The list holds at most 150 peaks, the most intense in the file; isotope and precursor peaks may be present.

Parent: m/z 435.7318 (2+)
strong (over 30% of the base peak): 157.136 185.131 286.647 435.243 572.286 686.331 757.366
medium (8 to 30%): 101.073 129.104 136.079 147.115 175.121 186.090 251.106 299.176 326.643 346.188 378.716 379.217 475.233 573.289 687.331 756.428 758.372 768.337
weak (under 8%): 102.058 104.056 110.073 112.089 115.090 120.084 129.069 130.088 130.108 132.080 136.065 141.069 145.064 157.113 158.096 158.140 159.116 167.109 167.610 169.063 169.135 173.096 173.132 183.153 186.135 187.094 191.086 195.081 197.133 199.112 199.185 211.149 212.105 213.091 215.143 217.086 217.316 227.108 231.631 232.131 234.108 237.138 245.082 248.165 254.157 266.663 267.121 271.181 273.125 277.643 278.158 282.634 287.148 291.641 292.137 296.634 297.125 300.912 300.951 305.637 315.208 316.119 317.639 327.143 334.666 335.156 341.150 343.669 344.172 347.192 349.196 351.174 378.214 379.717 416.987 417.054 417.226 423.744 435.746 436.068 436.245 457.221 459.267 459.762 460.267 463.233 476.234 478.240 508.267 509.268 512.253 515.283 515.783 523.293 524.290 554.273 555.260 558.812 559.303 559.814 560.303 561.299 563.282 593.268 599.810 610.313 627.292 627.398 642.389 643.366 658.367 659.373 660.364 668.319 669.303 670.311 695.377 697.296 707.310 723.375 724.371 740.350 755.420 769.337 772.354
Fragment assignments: 175.121 (y(1)), 346.188 (y(3)), 475.233 (y(4)), 572.286 (y(5)), 286.647 (y(5) 2+), 686.331 (y(6)), 343.669 (y(6) 2+), 757.366 (y(7)), 185.131 (b(2)), 299.176 (b(3)), 158.096 (y(1)-NH3), 457.221 (y(4)-H2O), 554.273 (y(5)-H2O), 555.260 (y(5)-NH3), 277.643 (y(5)-H2O 2+), 668.319 (y(6)-H2O), 669.303 (y(6)-NH3), 334.666 (y(6)-H2O 2+), 335.156 (y(6)-NH3 2+), 740.350 (y(7)-NH3), 157.136 (a(2)), 271.181 (a(3)), 186.090 (AN internal), 199.112 (PE-CO internal), 212.105 (NP internal), 227.108 (PE internal), 341.150 (NPE internal), 102.058 (E immonium), 112.089 (R-NH3 immonium), 158.140 (a(2) isotope), 186.135 (b(2) isotope), 187.094 (AN internal isotope), 287.148 (y(5) 2+ isotope), 344.172 (y(6) 2+ isotope), 347.192 (y(3) isotope), 476.234 (y(4) isotope), 573.289 (y(5) isotope), 670.311 (y(6)-NH3 isotope), 687.331 (y(6) isotope), 758.372 (y(7) isotope)
First choice: IANPEGNR (99%)
Mods: none
Calculated mass: 869.4355 Da
Matched intensity: 52%
Cleavages seen: 6 of 7
Cleavage: one end was not made by the enzyme
Stretches of unproven order: G6-N7

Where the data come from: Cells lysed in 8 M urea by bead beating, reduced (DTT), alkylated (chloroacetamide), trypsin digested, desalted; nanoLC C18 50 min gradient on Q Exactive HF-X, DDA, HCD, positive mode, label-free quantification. Proteins were cut into peptides with trypsin. Recorded with HCD fragmentation (instrument: Q Exactive HF-X).